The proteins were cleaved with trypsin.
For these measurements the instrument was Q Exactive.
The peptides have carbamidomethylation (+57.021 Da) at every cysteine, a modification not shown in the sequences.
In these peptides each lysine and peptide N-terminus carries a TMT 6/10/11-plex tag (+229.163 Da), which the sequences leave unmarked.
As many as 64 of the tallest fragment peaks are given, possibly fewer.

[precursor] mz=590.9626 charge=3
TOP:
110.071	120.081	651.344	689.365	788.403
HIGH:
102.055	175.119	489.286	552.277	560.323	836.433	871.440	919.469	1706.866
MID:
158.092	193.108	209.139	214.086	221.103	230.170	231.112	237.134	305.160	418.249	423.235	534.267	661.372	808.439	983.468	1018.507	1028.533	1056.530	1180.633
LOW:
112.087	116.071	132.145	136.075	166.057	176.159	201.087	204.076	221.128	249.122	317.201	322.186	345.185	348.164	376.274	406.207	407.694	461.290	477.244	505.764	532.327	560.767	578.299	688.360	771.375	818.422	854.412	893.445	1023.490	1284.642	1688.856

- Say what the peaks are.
  y1: 175.119
y2: 322.186
y3: 423.235
y4: 552.277
y5: 651.344
y6: 788.403
b1: 317.201
b2: 418.249
b3: 489.286
b4: 560.323
b5: 689.365
b6: 836.433
b7: 983.468
b8(2+): 560.767
y1-NH3: 158.092
y2-NH3: 305.160
y3-NH3: 406.207
y4-H2O: 534.267
y6-NH3: 771.375
y7-CH4SO: 871.440
y8-CH4SO: 1018.507
b6-H2O: 818.422
b7-CH4SO: 919.469
b8-CH4SO: 1056.530
b10-CH4SO: 1284.642
a3: 461.290
a4: 532.327
a5: 661.372
a6: 808.439
internal AE: 201.087
internal HV-CO: 209.139
internal TF-CO: 221.128
internal TF-H2O: 231.112
internal HV: 237.134
internal TF: 249.122
E immonium: 102.055
H immonium: 110.071
R-NH3 immonium: 112.087
F immonium: 120.081
whole tag: 230.170

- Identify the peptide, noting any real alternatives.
  STAAEFM(ox)HVETFR
Probability: 0.99
Other candidates: none

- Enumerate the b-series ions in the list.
  b1, b2, b3, b4, b5, b6, b7 and b8.

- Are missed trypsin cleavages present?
  None were missed.